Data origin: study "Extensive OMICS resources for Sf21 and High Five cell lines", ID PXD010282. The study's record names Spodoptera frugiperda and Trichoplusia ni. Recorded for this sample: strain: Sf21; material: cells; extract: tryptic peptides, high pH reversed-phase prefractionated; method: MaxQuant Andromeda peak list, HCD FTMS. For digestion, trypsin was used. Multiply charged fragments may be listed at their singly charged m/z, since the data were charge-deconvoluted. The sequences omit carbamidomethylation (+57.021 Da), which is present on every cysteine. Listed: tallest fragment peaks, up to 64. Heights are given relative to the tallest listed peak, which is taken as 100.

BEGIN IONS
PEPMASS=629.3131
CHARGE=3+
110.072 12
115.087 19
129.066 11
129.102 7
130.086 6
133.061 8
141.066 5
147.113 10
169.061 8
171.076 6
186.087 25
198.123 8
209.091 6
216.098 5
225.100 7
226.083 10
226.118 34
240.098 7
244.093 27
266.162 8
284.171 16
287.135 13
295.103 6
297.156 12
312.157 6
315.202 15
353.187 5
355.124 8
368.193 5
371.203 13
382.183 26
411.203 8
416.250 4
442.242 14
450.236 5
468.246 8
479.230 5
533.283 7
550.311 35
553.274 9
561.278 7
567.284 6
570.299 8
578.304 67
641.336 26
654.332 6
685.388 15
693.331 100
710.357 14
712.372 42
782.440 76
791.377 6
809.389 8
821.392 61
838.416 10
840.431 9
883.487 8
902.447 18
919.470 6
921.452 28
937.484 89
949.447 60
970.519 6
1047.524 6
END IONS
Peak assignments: y1 +K (147.113); y2 +H (284.171); y3 +S (371.203); y4 +A (442.242); y5 +Q (570.299); y6 +A (641.336); y7 +A (712.372); y8 +Q (840.431); y9 +P (937.484); b2 +(pyro)-QN (226.083); b3 +R (382.183); b5 +PV (578.304); b6 +D (693.331); b7 +Q (821.392); b7²⁺ (411.203); b8 +Q (949.447); y1-H2O (129.102); y1-NH3 (130.086); y2-H2O (266.162); y5-NH3 (553.274); y9-H2O (919.470); y10-H2O (1047.524); b5-NH3 (561.278); a5 (550.311); a8 (921.452); internal-QP-CO (198.123); internal-DQ-CO (216.098); internal-SH (225.100); internal-QP (226.118); internal-DQ (244.093); internal-QAS (287.135); internal-PQA (297.156); internal-PVD (312.157); internal-PQAA (368.193); internal-PQAAQA (567.284); Imm-H (110.072)
Proposed sequence: (pyro)-QNRPVDQQPQAAQASHK, 99%
Modifications: cyclisation to pyroglutamate on the N-terminus
Calculated monoisotopic mass: 1884.9191 Da
Matched intensity: 71%
Stretches of unproven order: Q1-N2, P4-V5